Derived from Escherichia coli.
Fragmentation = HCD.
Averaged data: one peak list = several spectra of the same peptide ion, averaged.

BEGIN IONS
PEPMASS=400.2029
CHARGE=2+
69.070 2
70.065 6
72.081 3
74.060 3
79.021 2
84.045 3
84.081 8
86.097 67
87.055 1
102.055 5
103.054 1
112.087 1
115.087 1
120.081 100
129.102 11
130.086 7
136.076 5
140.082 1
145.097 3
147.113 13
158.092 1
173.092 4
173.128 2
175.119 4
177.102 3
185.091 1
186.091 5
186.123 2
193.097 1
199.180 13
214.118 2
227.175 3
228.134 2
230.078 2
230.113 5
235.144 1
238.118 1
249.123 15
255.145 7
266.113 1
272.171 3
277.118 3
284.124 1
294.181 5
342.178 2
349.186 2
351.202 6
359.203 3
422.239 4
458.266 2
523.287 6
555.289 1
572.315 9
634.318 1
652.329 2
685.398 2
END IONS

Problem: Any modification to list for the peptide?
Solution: Modifications to report: none.

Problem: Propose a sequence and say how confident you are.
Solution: FETAGFK (confidence 98%)

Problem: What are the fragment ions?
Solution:
ion	m/z
y1	147.11
y2	294.18
y3	351.20
y4	422.24
y5	523.29
y6	652.33
b2	277.12
y1-H2O	129.10
y1-NH3	130.09
y6-H2O	634.32
a2	249.12
int(TA-CO)	145.10
int(TA)	173.09
int(TAG)	230.11
imm T	74.06
imm E-H2O	84.05
imm K-NH3	84.08
imm E	102.06
imm F	120.08